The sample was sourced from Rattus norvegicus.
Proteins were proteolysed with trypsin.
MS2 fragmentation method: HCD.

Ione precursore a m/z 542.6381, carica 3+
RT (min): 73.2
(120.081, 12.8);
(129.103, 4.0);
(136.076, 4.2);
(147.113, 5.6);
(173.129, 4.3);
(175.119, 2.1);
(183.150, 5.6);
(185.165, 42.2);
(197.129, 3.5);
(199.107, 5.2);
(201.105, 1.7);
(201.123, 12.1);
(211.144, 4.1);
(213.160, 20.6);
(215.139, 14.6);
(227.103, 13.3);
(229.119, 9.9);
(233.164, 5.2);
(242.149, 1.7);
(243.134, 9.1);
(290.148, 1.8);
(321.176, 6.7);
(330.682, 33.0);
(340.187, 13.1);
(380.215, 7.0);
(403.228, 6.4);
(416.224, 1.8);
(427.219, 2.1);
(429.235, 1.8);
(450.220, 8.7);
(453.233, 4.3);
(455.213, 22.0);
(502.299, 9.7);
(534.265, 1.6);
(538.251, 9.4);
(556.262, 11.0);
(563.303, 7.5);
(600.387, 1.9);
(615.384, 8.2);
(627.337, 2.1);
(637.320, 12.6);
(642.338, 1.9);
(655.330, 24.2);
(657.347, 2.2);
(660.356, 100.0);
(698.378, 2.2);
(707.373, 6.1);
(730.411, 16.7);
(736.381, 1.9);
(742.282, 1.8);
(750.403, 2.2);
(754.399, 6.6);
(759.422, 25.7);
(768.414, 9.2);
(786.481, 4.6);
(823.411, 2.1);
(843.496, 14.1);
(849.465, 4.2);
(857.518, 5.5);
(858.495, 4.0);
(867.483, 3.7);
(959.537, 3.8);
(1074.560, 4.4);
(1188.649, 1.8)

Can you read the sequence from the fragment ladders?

Precursor m/z = 542.6381, charge = 3+, neutral mass = 1624.892 Da.

We read the y series from the C-terminus, starting from water plus a proton (19.018):
y1 147.113: +128.095 = K
y3 321.176: +174.063 = a gap consistent with S + S
y4 450.220: +129.044 = E
y5 563.303: +113.083 = L/I
y6 660.356: +97.053 = P
y7 759.422: +99.066 = V
y8 858.495: +99.073 = V
y9 959.537: +101.042 = T
y10 1074.560: +115.023 = D
Going from the last y ion to the whole peptide (MH+): 551.34 = a gap (residues unknown)

With a proton (1.007) as the starting point, the b ladder from the N-terminus reads:
b2 213.160: +212.153 = a gap (could be L/I + V, in either order)
b(n) 768.414: +555.254 = a gap (residues unknown)
b(n) 867.483: +99.069 = V

Joining the ladders at b 213.160 and y 1074.560: 339.19 = a gap (residues unknown)

Combined: [gap 212.153][gap 339.19]DTVVPLE[gap 174.063]K. These steps give only the mass of each gap. Mass does not tell L from I, so L stands for either.

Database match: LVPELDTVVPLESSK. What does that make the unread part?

212.153 Da is LV, whose residues add up to 212.152.
339.19 Da is PEL, whose residues add up to 339.179.
174.063 Da is SS, whose residues add up to 174.064.
The peptide's calculated mass is 1624.892 Da.

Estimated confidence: almost certain
Fragment matches:
- y1, 147.113
- y3, 321.176
- y4, 450.220
- y5, 563.303
- y6, 660.356
- y6++, 330.682
- y7, 759.422
- y7++, 380.215
- y8, 858.495
- y9, 959.537
- y10, 1074.560
- y13++, 707.373
- b2, 213.160
- b7, 768.414
- b8, 867.483
- y1-H2O, 129.103
- y13-H2O++, 698.378
- b7-H2O, 750.403
- b8-H2O, 849.465
- a2, 185.165
- internal TV-CO, 173.129
- internal PL-CO, 183.150
- internal VP, 197.129
- internal PE-CO, 199.107
- internal TV, 201.123
- internal PL, 211.144
- internal PE, 227.103
- internal LD, 229.119
- internal PEL, 340.187
- internal PLES, 427.219
- internal LDTV, 429.235
- internal PELD, 455.213
- internal PELDT, 556.262
- internal PELDTV, 655.330
Likely co-fragmented peptide: EIIDLVLDR (2+), giving y1 175.119, b2 243.134, y2 290.148, y3 403.228, y4 502.299, y5 615.384, y6 730.411, y7 843.496